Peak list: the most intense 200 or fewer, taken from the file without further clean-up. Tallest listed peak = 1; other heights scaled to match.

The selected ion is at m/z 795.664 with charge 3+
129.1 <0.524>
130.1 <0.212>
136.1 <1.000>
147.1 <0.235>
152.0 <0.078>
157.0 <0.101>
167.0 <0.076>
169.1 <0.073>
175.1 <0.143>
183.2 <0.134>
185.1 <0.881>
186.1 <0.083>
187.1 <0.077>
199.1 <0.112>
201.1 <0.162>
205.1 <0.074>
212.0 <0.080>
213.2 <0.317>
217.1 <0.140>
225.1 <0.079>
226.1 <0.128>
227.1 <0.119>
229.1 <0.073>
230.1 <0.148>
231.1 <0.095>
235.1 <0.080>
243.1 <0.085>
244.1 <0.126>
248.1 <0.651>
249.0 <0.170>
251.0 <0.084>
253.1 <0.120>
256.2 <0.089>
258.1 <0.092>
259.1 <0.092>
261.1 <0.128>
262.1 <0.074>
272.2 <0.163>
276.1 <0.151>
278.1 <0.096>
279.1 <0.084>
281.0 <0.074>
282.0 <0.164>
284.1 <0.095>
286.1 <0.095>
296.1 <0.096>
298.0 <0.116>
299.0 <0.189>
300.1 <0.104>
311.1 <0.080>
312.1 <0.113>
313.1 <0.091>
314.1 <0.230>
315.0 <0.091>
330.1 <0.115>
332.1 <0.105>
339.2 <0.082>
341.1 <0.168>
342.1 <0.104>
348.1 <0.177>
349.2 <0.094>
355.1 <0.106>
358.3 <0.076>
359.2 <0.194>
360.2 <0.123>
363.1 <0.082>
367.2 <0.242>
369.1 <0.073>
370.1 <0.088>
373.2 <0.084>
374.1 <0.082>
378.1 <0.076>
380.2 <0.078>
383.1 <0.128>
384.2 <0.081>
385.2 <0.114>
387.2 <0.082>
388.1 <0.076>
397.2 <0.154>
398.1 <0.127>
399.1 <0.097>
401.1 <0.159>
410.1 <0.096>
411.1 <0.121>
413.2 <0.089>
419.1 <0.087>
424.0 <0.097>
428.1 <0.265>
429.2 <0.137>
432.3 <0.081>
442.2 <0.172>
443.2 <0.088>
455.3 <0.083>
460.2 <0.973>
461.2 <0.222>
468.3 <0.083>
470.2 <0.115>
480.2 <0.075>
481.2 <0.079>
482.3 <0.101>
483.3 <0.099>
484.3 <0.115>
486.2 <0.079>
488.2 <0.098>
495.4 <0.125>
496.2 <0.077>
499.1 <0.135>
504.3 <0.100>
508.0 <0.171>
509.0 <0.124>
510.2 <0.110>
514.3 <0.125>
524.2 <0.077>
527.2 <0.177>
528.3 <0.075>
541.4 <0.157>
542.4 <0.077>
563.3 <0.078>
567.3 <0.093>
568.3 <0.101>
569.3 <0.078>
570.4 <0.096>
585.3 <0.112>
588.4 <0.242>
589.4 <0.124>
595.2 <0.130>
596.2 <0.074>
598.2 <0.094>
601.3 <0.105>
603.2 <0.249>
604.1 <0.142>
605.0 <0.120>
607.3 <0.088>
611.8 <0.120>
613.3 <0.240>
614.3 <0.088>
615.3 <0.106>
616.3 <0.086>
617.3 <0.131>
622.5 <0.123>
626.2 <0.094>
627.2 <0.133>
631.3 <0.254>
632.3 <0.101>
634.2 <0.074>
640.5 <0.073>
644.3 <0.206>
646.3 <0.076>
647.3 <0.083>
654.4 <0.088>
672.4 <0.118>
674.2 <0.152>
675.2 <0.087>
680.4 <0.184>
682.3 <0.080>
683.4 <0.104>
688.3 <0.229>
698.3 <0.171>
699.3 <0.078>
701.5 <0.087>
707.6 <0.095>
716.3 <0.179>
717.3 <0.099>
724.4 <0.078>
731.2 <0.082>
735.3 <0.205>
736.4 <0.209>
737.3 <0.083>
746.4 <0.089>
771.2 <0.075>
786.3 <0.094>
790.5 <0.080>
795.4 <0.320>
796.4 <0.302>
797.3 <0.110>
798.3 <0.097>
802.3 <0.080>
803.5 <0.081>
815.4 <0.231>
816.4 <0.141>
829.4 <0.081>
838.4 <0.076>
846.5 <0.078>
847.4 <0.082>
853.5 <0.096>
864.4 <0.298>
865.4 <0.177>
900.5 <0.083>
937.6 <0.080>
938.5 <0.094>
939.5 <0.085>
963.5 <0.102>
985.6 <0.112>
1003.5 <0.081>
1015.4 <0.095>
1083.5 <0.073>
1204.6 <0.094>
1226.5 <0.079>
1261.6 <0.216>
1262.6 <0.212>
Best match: VISDS(ph)ESDIGGS(ph)DVEFKPDTK (confidence 0.45); else VIS(ph)DSESDIGGS(ph)DVEFKPDTK (confidence 0.45); else VISDSES(ph)DIGGS(ph)DVEFKPDTK (confidence 0.10)
The doubt is over which residue is modified.
Species: Mus musculus
Neutral mass: 2383.970 Da
Marked peaks for the leading candidate:
y4	460.2
a2	185.1
y2	248.1
y1-H2O	129.1
b2	213.2
y7	864.4
b6-H3PO4	613.3
y1	147.1
y4 isotope	461.2
y12-H3PO4	1261.6
y12-H3PO4 isotope	1262.6
y6	735.3
y12++	680.4
y7 isotope	865.4
y4-H2O	442.2
a3	272.2
b4-H2O	397.2
y8	963.5
b6-H3PO4 isotope	614.3
b12++	654.4
y3	363.1
y7-NH3	847.4
y7-H2O	846.5
b10	1083.5

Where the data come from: Sample species: Mus musculus. Run on Orbitrap Fusion Lumos. Expect fragment mass errors of up to 0.5 m/z.